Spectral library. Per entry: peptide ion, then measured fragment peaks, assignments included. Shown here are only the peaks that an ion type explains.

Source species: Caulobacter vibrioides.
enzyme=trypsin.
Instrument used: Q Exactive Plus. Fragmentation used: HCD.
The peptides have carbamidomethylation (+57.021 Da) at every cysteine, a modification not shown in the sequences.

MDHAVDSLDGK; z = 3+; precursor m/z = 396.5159
[84.081] 40.06 "immonium K-NH3"
[86.097] 100.00 "immonium L/I"
[88.040] 9.02 "immonium D"
[104.053] 55.18 "immonium M"
[110.072] 13.44 "immonium H"
[129.102] 62.16 "y1-H2O"
[130.086] 7.03 "y1-NH3"
[147.113] 23.49 "y1"
[186.124] 9.14 "y2-H2O"
[204.134] 77.54 "y2"
[225.099] 9.19 "internal DH-CO"
[253.093] 26.54 "internal DH"
[319.161] 51.22 "y3"
[324.130] 10.00 "internal DHA"
[384.133] 28.17 "b3"
[455.170] 25.59 "b4"
[519.279] 9.96 "y5"
[634.302] 12.88 "y6"
Assignment confidence: 99%